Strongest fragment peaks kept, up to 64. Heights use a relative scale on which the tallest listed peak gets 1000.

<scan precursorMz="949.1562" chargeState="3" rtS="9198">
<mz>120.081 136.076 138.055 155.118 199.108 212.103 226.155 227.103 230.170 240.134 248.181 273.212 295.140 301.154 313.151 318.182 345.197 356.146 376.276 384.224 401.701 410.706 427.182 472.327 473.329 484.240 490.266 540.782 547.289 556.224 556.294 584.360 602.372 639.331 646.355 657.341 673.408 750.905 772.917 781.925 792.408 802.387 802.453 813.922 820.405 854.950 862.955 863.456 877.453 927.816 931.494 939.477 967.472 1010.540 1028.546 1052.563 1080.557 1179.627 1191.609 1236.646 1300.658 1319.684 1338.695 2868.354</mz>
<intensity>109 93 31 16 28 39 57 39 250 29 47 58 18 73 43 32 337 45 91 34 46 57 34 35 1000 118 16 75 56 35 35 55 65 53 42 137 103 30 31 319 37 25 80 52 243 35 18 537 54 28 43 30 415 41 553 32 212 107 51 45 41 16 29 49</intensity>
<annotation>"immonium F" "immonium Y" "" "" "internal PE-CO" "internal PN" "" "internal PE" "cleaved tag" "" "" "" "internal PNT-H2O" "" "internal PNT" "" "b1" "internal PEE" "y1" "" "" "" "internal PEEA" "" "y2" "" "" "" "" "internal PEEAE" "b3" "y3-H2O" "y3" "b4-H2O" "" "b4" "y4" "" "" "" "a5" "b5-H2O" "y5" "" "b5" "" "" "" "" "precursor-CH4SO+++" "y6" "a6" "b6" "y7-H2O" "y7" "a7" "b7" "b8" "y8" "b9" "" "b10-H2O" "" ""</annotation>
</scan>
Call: (tmt)-DPNTYFIVGTAM(ox)VYPEEAEPK(tmt), 0.90
PTMs: a TMT 6/10/11-plex tag on the N-terminus, oxidation on M12 and a TMT 6/10/11-plex tag on K21
Molecular formula: C124[13C]8H199N25[15N]2O40S
Calculated monoisotopic mass: 2844.4297 Da
Mass error: +6.0 ppm
Intensity explained: 69%
From protein: DNA damage-binding protein 1 (DDB1, Q16531)
Position in protein: 824-844
Organism: Homo sapiens
Observed mass: 2844.447 Da

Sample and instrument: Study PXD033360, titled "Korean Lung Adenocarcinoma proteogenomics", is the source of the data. In terms of species, the sample is from Homo sapiens. The sample: material: lung tissue; clinical group: never-smoker lung adenocarcinoma without EGFR or ALK alteration; extract: tryptic peptides, high-pH reversed-phase fraction, global proteome; fraction: 16. Protein digestion was performed with trypsin. Note that the data were acquired on Q Exactive with HCD fragmentation.